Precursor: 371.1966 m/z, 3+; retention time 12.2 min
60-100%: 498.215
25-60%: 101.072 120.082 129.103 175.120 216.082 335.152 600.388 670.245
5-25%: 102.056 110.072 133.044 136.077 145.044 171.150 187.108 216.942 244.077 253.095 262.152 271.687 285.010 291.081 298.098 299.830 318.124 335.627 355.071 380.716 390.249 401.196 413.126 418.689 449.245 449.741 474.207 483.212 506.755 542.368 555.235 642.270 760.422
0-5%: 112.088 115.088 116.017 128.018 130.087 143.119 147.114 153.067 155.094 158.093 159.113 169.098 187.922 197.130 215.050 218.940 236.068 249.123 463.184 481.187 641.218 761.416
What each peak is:
  175.120 y1
  262.152 y2
  390.249 y3
  600.388 y5
  760.422 y6
  380.716 y6++
  449.245 y7++
  299.830 y7+++
  506.755 y8++
  158.093 y1-NH3
  187.108 a2
  110.072 imm H
  112.088 imm R-NH3
  133.044 imm C(cam)
Sequence: VDHC[+57.0215]PIKSR (firm, 99%)
Elemental formula: C46H78N16O14S
Calculated mass: 1110.5604 Da
Share of listed intensity explained: 21%
Cleavages seen: 7 of 8
Stretches of unproven order: P5-I6

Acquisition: Organism of origin: Homo sapiens. The sample: method: Q Exactive, LC-MS/MS. The protease here was trypsin. Fragmentation method: HCD.